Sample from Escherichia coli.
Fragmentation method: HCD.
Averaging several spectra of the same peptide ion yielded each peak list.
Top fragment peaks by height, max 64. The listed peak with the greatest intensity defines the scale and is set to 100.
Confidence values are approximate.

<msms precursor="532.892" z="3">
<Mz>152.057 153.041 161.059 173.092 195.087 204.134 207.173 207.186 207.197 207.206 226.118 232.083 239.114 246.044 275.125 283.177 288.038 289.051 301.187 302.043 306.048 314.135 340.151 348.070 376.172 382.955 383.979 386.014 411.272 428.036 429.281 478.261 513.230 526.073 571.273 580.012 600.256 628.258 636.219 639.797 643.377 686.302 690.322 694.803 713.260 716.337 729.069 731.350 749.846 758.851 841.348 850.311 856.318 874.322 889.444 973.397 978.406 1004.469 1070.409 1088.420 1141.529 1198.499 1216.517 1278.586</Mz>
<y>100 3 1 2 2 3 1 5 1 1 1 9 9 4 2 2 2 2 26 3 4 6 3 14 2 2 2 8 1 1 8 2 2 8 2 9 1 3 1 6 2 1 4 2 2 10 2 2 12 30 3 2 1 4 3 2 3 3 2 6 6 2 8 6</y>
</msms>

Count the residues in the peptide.
It contains 13 residues.

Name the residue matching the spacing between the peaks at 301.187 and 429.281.
The gap is 128.094, which matches lysine (K), residue mass 128.095.

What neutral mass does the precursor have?
Applying (m/z − 1.00728) × 3 yields 1595.654 Da.

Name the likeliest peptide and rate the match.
{"H(+79.97)THHDMDVDKPGK": "99%"}

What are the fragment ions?
y2	204.134
y3	301.187
y4	429.281
y6	643.377
y8	889.444
y9	1004.469
y10	1141.529
y10²⁺	571.273
y11	1278.586
y11²⁺	639.797
y12²⁺	690.322
y3-H2O	283.177
y4-H2O	411.272

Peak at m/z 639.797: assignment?
The ion observed at m/z 639.797 is y11²⁺. It represents the last 11 residues (HHDMDVDKPGK), charge 2+.

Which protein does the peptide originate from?
Molybdopterin-guanine dinucleotide biosynthesis adapter protein (mobB, P32125), residues 43 to 55.

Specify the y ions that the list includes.
y2, y3, y4, y6, y8, y9, y10, y11 and y12.